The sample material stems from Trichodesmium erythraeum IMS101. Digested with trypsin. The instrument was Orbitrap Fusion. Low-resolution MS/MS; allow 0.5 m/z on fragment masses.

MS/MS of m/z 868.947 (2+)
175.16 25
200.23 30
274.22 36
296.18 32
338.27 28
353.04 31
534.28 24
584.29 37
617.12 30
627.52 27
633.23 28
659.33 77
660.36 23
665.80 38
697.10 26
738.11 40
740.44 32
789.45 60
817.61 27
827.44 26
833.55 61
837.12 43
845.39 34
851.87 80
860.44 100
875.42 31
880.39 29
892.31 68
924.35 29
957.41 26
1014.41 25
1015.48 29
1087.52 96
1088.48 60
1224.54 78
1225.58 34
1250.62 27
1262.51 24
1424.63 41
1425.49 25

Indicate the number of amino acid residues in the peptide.
A total of 15 residues.

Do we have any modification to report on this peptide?
No.

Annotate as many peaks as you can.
{"175.16": "y1", "659.33": "y6", "845.39": "y7", "1087.52": "y9", "1224.54": "y10", "1424.63": "y12", "200.23": "b2", "892.31": "b8", "584.29": "y5-H2O", "827.44": "y7-H2O", "296.18": "b3-NH3", "633.23": "b6-NH3", "875.42": "b8-NH3", "660.36": "y6+i", "1088.48": "y9+i", "1225.58": "y10+i", "1425.49": "y12+i"}

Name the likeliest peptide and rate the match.
QAISLHNQWGNAIER
ID confidence: high, 99%